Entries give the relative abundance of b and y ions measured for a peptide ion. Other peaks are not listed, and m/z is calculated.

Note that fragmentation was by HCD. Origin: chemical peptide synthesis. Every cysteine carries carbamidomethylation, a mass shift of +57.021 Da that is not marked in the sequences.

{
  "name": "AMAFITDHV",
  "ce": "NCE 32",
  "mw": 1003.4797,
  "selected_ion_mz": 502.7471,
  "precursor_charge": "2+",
  "MZ": [118.086, 203.085, 255.145, 274.122, 370.172, 421.190, 467.229, 471.220, 584.304, 731.372, 802.409],
  "rel": [9, 100, 66, 34, 26, 3, 13, 59, 63, 55, 97],
  "assignment": ["y1", "b2", "y2", "b3", "y3", "b4", "y8++", "y4", "y5", "y6", "y7"]
}

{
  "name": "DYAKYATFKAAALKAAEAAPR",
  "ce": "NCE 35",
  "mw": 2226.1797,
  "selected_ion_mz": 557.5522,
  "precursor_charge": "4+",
  "MZ": [172.108, 175.119, 272.172, 279.098, 307.666, 343.209, 350.135, 407.233, 414.246, 423.254, 463.775, 472.277, 478.230, 499.293, 505.960, 529.639, 534.812, 538.628, 543.289, 562.307, 570.330, 580.293, 583.993, 614.326, 626.691, 634.378, 641.293, 650.370, 685.363, 707.912, 712.330, 758.436, 793.954, 875.486, 926.542, 960.446],
  "rel": [3, 54, 24, 49, 5, 25, 17, 29, 85, 10, 10, 3, 7, 19, 2, 7, 39, 10, 83, 7, 83, 10, 20, 93, 22, 32, 8, 32, 100, 14, 12, 10, 12, 19, 5, 7],
  "assignment": ["y3++", "y1", "y2", "b2", "y6++", "y3", "b3", "y8++", "y4", "y13+++", "y9++", "y14+++", "b4", "y10++", "y15+++", "y16+++", "y11++", "b15+++", "y5", "b16+++", "y12++", "b10++", "y17+++", "y6", "y18+++", "y13++", "b5", "y19+++", "y7", "y14++", "b6", "y15++", "y16++", "y17++", "y9", "b8"]
}

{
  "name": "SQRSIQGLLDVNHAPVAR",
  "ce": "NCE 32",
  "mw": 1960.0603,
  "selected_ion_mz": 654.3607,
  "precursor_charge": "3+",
  "MZ": [175.119, 216.098, 246.156, 325.690, 372.199, 379.201, 382.712, 432.246, 435.743, 442.277, 459.231, 489.759, 492.285, 513.314, 546.301, 549.799, 572.315, 631.354, 650.373, 656.354, 700.374, 724.884, 757.395, 760.402, 764.416, 795.442, 863.485, 870.479, 978.512, 983.563, 1091.596, 1098.590, 1197.659, 1261.701, 1311.702],
  "rel": [39, 8, 4, 28, 7, 10, 18, 19, 21, 100, 4, 10, 3, 79, 12, 18, 11, 5, 51, 3, 21, 23, 36, 21, 55, 5, 19, 39, 26, 13, 11, 58, 11, 3, 30],
  "assignment": ["y1", "b2", "y2", "y6++", "b3", "b7++", "y7++", "y8++", "b8++", "y4", "b4", "y9++", "b9++", "y5", "y10++", "b10++", "b5", "y12++", "y6", "b12++", "b6", "b13++", "b7", "b14++", "y7", "y15++", "y8", "b8", "y9", "b9", "y10", "b10", "b11", "y12", "b12"]
}

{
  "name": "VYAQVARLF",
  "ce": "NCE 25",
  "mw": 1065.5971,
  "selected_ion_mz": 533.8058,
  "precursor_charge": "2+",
  "MZ": [166.086, 263.139, 279.170, 334.176, 367.221, 394.724, 402.740, 435.271, 451.266, 462.235, 484.272, 506.309, 561.303, 605.377, 632.340, 733.436, 788.441, 804.473, 901.525, 967.536],
  "rel": [12, 41, 6, 11, 3, 8, 6, 6, 2, 9, 7, 30, 5, 34, 1, 29, 8, 100, 5, 12],
  "assignment": ["y1", "b2", "y2", "b3", "y6++", "b7++", "y7++", "y3", "b8++", "b4", "y8++", "y4", "b5", "y5", "b6", "y6", "b7", "y7", "b8", "y8"]
}

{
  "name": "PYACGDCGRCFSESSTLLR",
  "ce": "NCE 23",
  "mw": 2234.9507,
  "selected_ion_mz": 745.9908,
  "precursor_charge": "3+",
  "MZ": [175.119, 261.123, 332.160, 492.191, 519.200, 589.367, 664.240, 672.750, 676.399, 716.266, 780.787, 786.867, 805.441, 824.303, 844.380, 872.891, 892.473, 952.906, 988.425, 1069.956],
  "rel": [5, 29, 18, 7, 1, 1, 11, 5, 6, 4, 4, 30, 1, 1, 5, 27, 4, 35, 100, 22],
  "assignment": ["y1", "b2", "b3", "b4", "b9++", "y5", "b6", "b11++", "y6", "b12++", "b13++", "y13++", "y7", "b14++", "y14++", "y15++", "y8", "y16++", "y17++", "y18++"]
}

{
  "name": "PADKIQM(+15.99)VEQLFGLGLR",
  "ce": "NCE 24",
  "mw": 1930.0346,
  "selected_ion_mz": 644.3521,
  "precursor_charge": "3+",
  "MZ": [345.224, 450.236, 514.758, 515.330, 578.787, 635.329, 662.398, 708.863, 775.482, 881.980, 903.541, 917.498, 1032.584],
  "rel": [18, 18, 45, 73, 73, 82, 100, 27, 36, 18, 36, 18, 18],
  "assignment": ["y3", "b8++", "b9++", "y5", "b10++", "b11++", "y6", "b12++", "y7", "y15++", "y8", "y16++", "y9"]
}

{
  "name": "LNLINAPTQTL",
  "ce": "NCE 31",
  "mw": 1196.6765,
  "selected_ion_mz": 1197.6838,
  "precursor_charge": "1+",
  "MZ": [132.102, 228.134, 341.218, 361.208, 454.302, 462.256, 559.309, 568.345, 630.346, 639.382],
  "rel": [3, 18, 30, 11, 5, 5, 100, 4, 22, 28],
  "assignment": ["y1", "b2", "b3", "y3", "b4", "y4", "y5", "b5", "y6", "b6"]
}

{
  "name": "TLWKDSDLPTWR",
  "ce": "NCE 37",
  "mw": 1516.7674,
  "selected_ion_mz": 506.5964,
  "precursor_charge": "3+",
  "MZ": [175.119, 215.139, 280.153, 361.198, 401.218, 462.246, 559.299, 644.340, 672.383, 731.372, 787.410, 846.399, 874.442, 989.469, 1117.564],
  "rel": [18, 10, 25, 14, 3, 38, 100, 4, 16, 2, 2, 16, 7, 16, 2],
  "assignment": ["y1", "b2", "y4++", "y2", "b3", "y3", "y4", "b5", "y5", "b6", "y6", "b7", "y7", "y8", "y9"]
}

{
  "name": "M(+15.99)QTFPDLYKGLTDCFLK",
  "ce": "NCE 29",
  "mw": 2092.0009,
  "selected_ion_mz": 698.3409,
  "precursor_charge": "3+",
  "MZ": [147.113, 260.197, 276.101, 377.149, 407.265, 541.289, 567.296, 622.821, 679.363, 682.323, 736.297, 736.876, 783.371, 785.403, 849.381, 858.937, 896.455, 909.461, 953.476, 973.490, 1012.444, 1081.571, 1244.634, 1357.718, 1569.798],
  "rel": [10, 6, 34, 11, 2, 14, 15, 7, 21, 5, 3, 6, 16, 100, 3, 39, 8, 65, 51, 7, 2, 15, 5, 2, 4],
  "assignment": ["y1", "y2", "b2", "b3", "y3", "y9++", "y4", "y10++", "y11++", "y5", "b6", "y12++", "y6", "y13++", "b7", "y14++", "y7", "y15++", "y8", "y16++", "b8", "y9", "y10", "y11", "y13"]
}

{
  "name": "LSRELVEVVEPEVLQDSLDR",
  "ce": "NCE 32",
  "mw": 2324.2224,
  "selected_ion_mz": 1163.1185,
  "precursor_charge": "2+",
  "MZ": [175.119, 490.262, 827.462, 945.500, 1025.599, 1154.642, 1171.595, 1300.638, 1380.737, 1399.706, 1498.775, 1627.817, 1835.975],
  "rel": [64, 73, 27, 9, 9, 100, 64, 18, 9, 18, 18, 9, 27],
  "assignment": ["y1", "y4", "b7", "y8", "b9", "b10", "y10", "y11", "b12", "y12", "y13", "y14", "b16"]
}

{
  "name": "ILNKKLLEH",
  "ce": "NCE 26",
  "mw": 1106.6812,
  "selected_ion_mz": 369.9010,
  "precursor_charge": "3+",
  "MZ": [156.077, 227.175, 285.119, 355.750, 384.242, 398.203, 441.264, 497.806, 511.287, 597.408, 639.382, 710.492, 767.477, 881.520],
  "rel": [23, 4, 4, 1, 6, 8, 43, 100, 10, 4, 12, 2, 7, 1],
  "assignment": ["y1", "b2", "y2", "b6++", "y6++", "y3", "y7++", "y8++", "y4", "b5", "y5", "b6", "y6", "y7"]
}